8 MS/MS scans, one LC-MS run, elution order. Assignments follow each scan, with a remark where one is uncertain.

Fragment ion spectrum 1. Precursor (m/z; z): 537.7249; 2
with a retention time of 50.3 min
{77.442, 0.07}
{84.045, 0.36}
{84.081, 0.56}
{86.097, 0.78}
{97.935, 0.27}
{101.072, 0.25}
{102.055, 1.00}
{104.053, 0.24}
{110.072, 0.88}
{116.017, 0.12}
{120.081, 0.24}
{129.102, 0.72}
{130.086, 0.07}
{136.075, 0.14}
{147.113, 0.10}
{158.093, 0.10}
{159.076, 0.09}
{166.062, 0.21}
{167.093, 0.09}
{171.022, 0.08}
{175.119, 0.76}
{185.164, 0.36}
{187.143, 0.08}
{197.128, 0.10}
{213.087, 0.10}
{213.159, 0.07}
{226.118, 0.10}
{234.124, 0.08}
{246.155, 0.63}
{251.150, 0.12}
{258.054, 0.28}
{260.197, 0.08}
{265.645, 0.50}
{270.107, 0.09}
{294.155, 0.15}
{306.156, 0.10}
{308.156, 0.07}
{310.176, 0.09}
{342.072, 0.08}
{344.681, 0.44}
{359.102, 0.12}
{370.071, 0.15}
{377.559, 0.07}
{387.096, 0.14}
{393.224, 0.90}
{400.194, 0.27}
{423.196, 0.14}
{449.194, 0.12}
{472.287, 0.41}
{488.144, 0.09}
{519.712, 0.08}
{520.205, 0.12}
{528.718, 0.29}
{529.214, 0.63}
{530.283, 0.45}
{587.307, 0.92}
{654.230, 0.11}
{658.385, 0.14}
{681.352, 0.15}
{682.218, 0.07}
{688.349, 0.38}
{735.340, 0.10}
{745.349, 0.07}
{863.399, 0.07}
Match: C[Carbamidomethyl]N[Ammonia-loss]ETGHFAR
Estimated probability: 75%
Assigned peaks:
84.05  imm(E-H2O)
102.06  imm(E)
110.07  imm(H)
120.08  imm(F)
158.09  y1-NH3
159.08  internal-TG
175.12  y1
246.16  y2
258.05  b2
265.65  y4^2+
294.16  y5^2+
344.68  y6^2+
359.10  a3
370.07  b3-NH3
387.10  b3
393.22  y3
400.19  y7-H2O^2+
449.19  y8-NH3^2+
488.14  b4
528.72  parent-H2O^2+
529.21  parent-NH3^2+
530.28  y4
587.31  y5
654.23  a6
682.22  b6
688.35  y6

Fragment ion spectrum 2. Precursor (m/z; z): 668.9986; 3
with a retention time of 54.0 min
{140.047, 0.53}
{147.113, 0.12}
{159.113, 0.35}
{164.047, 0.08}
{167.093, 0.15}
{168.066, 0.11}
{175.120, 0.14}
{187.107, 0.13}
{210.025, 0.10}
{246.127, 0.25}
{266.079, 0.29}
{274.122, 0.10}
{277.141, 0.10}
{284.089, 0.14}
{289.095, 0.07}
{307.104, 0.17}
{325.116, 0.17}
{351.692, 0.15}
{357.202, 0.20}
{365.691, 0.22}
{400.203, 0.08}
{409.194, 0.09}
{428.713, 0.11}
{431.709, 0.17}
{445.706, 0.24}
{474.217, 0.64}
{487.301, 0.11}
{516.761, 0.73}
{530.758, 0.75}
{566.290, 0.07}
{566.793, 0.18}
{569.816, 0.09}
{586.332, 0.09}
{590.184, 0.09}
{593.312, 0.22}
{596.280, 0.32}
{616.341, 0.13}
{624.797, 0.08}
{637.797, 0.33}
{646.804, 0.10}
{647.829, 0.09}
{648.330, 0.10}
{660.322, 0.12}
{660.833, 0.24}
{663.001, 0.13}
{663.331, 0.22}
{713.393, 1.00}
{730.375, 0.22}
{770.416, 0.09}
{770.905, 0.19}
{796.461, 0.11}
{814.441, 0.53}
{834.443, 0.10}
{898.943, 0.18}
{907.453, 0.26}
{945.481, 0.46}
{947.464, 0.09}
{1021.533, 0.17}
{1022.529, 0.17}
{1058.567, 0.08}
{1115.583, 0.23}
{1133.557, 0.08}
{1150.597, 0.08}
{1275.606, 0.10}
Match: HRIE[Carbamidomethyl]HC[Carbamidomethyl]GLMTPEQIAR
Estimated probability: 25%
Not ruled out: [Carbamidomethyl]-HRIEHC[Carbamidomethyl]GLMTPEQIAR - 15%; H[Carbamidomethyl]RIEHC[Carbamidomethyl]GLMTPEQIAR - 15%; HRIEH[Carbamidomethyl]C[Carbamidomethyl]GLMTPEQIAR - 10%
The fragments leave the site open.
Assigned peaks (best match):
175.12  y1
277.14  b2-NH3
357.20  y6^2+
365.69  b5^2+
445.71  b6^2+
474.22  b7^2+
487.30  y4
530.76  b8^2+
593.31  b4
596.28  b9^2+
616.34  y5
637.80  b10-H2O^2+
646.80  b10^2+
663.00  parent-H2O^3+
663.33  parent-NH3^3+
713.39  y6
730.38  b5
814.44  y7
945.48  y8
1058.57  y9
1115.58  y10

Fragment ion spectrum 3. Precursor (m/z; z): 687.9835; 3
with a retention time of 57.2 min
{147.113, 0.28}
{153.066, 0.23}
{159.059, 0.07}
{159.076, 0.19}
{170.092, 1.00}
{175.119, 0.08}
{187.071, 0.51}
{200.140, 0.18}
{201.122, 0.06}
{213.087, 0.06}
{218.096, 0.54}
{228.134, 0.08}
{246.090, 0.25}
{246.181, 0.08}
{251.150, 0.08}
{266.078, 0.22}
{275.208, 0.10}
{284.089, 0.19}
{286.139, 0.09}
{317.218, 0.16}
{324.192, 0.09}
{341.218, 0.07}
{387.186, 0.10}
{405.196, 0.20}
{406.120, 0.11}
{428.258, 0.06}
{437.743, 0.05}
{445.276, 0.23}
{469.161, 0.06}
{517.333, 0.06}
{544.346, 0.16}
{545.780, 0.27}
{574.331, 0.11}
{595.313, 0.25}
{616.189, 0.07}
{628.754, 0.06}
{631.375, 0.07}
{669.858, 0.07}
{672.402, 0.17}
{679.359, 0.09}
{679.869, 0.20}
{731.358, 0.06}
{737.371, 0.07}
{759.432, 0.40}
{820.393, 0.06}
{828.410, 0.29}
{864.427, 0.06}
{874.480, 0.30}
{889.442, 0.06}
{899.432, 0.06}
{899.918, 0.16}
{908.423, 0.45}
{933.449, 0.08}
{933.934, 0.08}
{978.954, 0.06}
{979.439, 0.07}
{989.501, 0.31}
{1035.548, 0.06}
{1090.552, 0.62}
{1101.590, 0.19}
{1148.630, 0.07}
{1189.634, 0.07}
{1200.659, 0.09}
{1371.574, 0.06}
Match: NMC[Carbamidomethyl]C[Carbamidomethyl]GTHVDNLSQVQAVK with an M+1 precursor
Estimated probability: 99%
Assigned peaks:
147.11  y1
218.10  a2
246.09  b2
246.18  y2
317.22  y3
406.12  b3
445.28  y4
544.35  y5
672.40  y6
759.43  y7
828.41  y15^2+
899.43  y16-H2O^2+
899.92  y16-NH3^2+
908.42  y16^2+
1101.59  y10
1200.66  y11

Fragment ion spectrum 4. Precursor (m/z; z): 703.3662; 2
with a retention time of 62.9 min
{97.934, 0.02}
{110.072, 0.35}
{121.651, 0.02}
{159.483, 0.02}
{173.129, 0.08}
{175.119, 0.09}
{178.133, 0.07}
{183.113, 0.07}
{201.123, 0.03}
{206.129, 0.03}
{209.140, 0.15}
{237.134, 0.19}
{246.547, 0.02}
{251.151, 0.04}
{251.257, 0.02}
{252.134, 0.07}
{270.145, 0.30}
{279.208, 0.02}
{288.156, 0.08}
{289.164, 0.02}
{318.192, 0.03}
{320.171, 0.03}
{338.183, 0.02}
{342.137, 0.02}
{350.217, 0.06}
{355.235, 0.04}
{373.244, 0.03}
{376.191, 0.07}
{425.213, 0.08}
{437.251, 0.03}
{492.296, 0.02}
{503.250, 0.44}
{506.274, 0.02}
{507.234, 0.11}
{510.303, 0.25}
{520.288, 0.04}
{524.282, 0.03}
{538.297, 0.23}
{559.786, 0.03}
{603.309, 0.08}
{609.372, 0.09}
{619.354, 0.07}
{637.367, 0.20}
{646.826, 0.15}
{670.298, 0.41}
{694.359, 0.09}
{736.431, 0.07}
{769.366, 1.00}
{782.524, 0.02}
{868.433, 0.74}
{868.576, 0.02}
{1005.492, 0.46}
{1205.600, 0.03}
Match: LSSLHVVYMSNR
Estimated probability: 75%
Assigned peaks:
110.07  imm(H)
173.13  a2
175.12  y1
183.11  b2-H2O
201.12  b2
209.14  internal-HV-CO
237.13  internal-HV
251.15  internal-LH
270.15  b3-H2O
288.16  b3
289.16  y2
320.17  internal-SLH-H2O
338.18  internal-SLH
350.22  internal-LHV
376.19  y3
425.21  internal-SSLH
437.25  internal-SLHV
503.25  y8^2+
507.23  y4
510.30  a5
520.29  b5-H2O
538.30  b5
559.79  y9^2+
603.31  y10^2+
609.37  a6
619.35  b6-H2O
637.37  b6
646.83  y11^2+
670.30  y5
694.36  parent-H2O^2+
736.43  b7
769.37  y6
868.43  y7
1005.49  y8
1205.60  y10

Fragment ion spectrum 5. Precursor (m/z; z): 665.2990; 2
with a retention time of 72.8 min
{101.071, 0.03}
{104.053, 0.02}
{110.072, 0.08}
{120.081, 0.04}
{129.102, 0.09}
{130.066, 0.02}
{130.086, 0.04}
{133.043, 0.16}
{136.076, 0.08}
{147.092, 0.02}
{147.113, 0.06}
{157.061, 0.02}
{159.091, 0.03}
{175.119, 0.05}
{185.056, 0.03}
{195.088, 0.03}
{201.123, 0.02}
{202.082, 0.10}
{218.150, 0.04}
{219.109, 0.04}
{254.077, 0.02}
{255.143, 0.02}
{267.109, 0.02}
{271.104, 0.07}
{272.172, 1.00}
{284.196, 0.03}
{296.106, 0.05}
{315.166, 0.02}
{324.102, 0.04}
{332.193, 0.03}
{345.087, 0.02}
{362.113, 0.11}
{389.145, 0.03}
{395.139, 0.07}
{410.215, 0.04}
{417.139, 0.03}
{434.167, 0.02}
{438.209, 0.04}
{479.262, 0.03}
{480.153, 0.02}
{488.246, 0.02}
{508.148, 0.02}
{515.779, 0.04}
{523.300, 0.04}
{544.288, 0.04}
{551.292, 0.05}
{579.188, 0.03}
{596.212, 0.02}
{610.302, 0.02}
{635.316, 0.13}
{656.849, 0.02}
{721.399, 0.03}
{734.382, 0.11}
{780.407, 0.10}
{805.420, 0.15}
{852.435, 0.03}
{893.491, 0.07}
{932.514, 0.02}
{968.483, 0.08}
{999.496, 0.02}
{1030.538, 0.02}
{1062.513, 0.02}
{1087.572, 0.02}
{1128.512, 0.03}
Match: SNC[Carbamidomethyl]YAVFTDPR
Estimated probability: 99%
Assigned peaks:
120.08  imm(F)
133.04  imm(C(cam))
136.08  imm(Y)
175.12  y1
185.06  b2-NH3
202.08  b2
255.14  y2-NH3
272.17  y2
296.11  internal-C[Carbamidomethyl]Y-CO
324.10  internal-C[Carbamidomethyl]Y
345.09  b3-NH3
362.11  b3
395.14  internal-C[Carbamidomethyl]YA
488.25  y4
508.15  b4-NH3
579.19  b5-NH3
596.21  b5
635.32  y5
734.38  y6
805.42  y7
968.48  y8
1128.51  y9

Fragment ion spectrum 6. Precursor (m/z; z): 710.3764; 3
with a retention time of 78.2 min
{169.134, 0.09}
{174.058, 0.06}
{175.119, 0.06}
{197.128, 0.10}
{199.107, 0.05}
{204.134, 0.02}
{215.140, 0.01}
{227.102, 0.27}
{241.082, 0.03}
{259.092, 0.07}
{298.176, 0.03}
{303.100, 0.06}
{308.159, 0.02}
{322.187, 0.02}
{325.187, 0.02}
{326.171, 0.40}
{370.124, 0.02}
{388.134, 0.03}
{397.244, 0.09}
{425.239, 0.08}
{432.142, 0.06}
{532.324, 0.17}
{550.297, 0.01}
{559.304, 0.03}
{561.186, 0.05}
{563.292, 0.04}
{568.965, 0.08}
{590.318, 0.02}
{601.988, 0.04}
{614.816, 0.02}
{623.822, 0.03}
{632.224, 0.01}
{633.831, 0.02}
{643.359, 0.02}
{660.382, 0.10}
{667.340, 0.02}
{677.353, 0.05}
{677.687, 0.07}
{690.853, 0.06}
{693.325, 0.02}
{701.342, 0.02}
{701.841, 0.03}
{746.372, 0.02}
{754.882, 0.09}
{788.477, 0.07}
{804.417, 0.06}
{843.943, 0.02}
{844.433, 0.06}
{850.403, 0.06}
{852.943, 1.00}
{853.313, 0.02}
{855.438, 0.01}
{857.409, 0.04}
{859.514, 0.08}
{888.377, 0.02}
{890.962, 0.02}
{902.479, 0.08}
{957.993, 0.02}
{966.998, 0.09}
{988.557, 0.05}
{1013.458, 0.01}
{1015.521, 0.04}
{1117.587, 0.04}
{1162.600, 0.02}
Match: VPEVPVQNSPSYIRPSGFR
Estimated probability: 75%
Assigned peaks:
169.13  a2
175.12  y1
197.13  b2
199.11  internal-PE-CO
227.10  internal-PE
298.18  a3
308.16  b3-H2O
322.19  y2
325.19  internal-PVQ
326.17  b3
397.24  a4
425.24  b4
563.29  y5
590.32  y10^2+
601.99  y16^3+
633.83  y11^2+
677.35  y18^3+
677.69  y18^3+ isotope
690.85  y12^2+
746.37  y13-NH3^2+
754.88  y13^2+
804.42  y14^2+
843.94  y15-H2O^2+
844.43  y15-NH3^2+
852.94  y15^2+
902.48  y16^2+
957.99  y17-H2O^2+
967.00  y17^2+
1015.52  y18^2+
1162.60  y10-NH3

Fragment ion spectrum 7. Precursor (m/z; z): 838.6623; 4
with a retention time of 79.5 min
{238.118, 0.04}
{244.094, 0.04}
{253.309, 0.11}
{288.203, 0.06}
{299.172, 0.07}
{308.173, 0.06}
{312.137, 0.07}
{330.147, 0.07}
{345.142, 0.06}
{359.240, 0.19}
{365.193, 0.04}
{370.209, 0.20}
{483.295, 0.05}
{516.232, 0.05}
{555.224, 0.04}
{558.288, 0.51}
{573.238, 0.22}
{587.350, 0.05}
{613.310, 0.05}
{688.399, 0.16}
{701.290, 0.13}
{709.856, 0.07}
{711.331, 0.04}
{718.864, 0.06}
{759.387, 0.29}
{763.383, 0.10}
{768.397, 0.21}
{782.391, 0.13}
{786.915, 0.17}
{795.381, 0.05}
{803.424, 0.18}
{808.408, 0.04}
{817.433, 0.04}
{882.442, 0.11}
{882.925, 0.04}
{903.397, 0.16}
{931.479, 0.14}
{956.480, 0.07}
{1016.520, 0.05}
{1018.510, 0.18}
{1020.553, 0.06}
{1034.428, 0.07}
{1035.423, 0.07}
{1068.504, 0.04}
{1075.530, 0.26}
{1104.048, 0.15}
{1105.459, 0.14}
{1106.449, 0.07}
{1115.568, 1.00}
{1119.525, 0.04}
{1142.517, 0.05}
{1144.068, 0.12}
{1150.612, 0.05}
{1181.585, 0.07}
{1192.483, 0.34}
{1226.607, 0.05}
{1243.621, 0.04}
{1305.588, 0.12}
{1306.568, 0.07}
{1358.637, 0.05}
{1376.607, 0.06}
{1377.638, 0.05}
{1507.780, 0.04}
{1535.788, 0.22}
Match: LGDTEGGVARPQPGTVPMTQDQPSQDTEVALR with an M+1 precursor
Estimated probability: 98%
Assigned peaks:
244.09  internal-QD
288.20  y2
312.14  internal-PMT-H2O
330.15  internal-PMT
345.14  internal-TQD
359.24  y3
516.23  b5
558.29  y10^2+
573.24  internal-PMTQD
587.35  y5
613.31  y11-H2O^2+
688.40  y6
701.29  internal-PMTQDQ
709.86  b15-H2O^2+
711.33  b8-H2O
718.86  b15^2+
759.39  b16-H2O^2+
768.40  b16^2+
803.42  y7
808.41  b17-NH3^2+
882.44  b18^2+
931.48  y8
956.48  b10
1018.51  y9
1115.57  y10
1181.59  b12
1226.61  y11-NH3
1243.62  y11
1358.64  y12
1507.78  a16
1535.79  b16

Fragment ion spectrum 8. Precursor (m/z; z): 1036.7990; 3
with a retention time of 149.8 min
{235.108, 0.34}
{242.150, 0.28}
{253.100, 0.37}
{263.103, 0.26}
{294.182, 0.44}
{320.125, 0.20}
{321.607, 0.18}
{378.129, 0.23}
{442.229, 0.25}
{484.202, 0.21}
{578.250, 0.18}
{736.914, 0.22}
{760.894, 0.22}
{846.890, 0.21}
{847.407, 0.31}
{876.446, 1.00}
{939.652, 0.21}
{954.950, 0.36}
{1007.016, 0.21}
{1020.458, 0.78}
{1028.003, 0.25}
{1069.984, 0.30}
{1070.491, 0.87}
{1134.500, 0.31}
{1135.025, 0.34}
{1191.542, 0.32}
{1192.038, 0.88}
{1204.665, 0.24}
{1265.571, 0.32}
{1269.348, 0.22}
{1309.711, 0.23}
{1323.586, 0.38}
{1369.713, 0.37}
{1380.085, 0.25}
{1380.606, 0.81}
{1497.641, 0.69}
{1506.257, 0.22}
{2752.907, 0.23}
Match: ISFDDFN[Deamidated]EVMTDWMLDRDPQEEVFK with an M+1 precursor
Estimated probability: 75%
Not ruled out: ISFDDFNEVMTDWMLDRDPQEEVFK with an M+2 precursor - 10%
Deamidation and a 13C precursor both add about 1 Da.
Assigned peaks (best match):
235.11  internal-SF
263.10  internal-FD
294.18  y2
378.13  internal-FDD
484.20  internal-PQEE
578.25  b5
846.89  y13^2+
876.45  y7
954.95  y15^2+
1020.46  y16^2+
1069.98  y17^2+
1070.49  y17^2+ isotope
1134.50  y18^2+
1192.04  y19^2+
1265.57  y20^2+
1380.61  y22^2+
1497.64  y24^2+

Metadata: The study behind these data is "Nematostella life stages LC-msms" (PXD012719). Species sampled: Nematostella vectensis. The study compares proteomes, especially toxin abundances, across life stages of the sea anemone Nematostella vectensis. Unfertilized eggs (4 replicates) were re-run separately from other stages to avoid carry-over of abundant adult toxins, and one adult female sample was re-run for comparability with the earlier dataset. The sample was digested using trypsin. Instrument = Q Exactive; fragmentation = HCD.